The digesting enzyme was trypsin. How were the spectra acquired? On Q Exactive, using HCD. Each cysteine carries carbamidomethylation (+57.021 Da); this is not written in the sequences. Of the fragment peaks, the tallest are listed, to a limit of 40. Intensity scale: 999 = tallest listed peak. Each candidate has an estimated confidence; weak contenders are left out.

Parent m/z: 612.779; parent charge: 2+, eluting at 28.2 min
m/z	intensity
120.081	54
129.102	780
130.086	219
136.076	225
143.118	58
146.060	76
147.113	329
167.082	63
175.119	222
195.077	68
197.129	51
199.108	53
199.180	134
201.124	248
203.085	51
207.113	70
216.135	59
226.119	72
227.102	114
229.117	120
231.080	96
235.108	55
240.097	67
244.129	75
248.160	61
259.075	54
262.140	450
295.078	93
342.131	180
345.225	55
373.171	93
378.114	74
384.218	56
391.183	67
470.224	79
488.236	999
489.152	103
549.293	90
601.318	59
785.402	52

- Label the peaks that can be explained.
  y1 +K (147.113), y2 +D (262.140), y3 +E (391.183), y4 +P (488.236), y5 +I (601.318), b2 +VE (229.117), y1-H2O (129.102), y1-NH3 (130.086), y2-H2O (244.129), y3-H2O (373.171), y4-H2O (470.224), y7-CH4SO (785.402), a2 (201.124), int(PE-CO) (199.108), int(PE) (227.102), int(M[+15.9949]M[+15.9949]) (295.078), int(PED) (342.131)

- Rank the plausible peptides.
  VEM[+15.9949]M[+15.9949]TIPEDK, 0.99

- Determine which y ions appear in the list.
  y1, y2, y3, y4 and y5.

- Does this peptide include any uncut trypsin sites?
  The peptide contains none.

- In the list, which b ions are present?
  b2.

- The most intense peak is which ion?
  Ion: y4. m/z: 488.236. Corresponds to the last 4 residues (PEDK), charge 1+.